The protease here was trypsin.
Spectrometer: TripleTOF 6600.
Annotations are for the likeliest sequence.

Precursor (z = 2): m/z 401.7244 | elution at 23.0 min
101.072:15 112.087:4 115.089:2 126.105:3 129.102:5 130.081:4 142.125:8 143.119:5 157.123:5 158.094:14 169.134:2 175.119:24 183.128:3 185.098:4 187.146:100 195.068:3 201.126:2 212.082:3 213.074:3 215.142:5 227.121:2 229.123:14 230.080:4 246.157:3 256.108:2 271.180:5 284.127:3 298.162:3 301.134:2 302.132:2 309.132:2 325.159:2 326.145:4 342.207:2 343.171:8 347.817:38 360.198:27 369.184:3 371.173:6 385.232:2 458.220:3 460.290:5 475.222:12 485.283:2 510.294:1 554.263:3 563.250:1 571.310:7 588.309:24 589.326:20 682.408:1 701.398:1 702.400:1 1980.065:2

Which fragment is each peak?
[(175.119, "y1 +R"), (246.157, "y2 +A"), (360.198, "y3 +N"), (475.222, "y4 +D"), (588.309, "y5 +L"), (701.398, "y6 +L"), (215.142, "b2 +TL"), (158.094, "y1-NH3"), (343.171, "y3-NH3"), (187.146, "a2"), (112.087, "Imm-R-NH3")]

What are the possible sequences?
1) TLLDNAR: secure, 99%

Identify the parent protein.
Beta sliding clamp (Cgl0003, Q8NUD6), residues 203 to 209.

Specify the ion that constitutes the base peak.
Assignment for m/z 187.146: a2, i.e. the first 2 residues (TL), charge 1+, minus CO.

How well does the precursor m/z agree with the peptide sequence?
The calculated value is m/z 401.7245, and the resulting error is -0.3 ppm.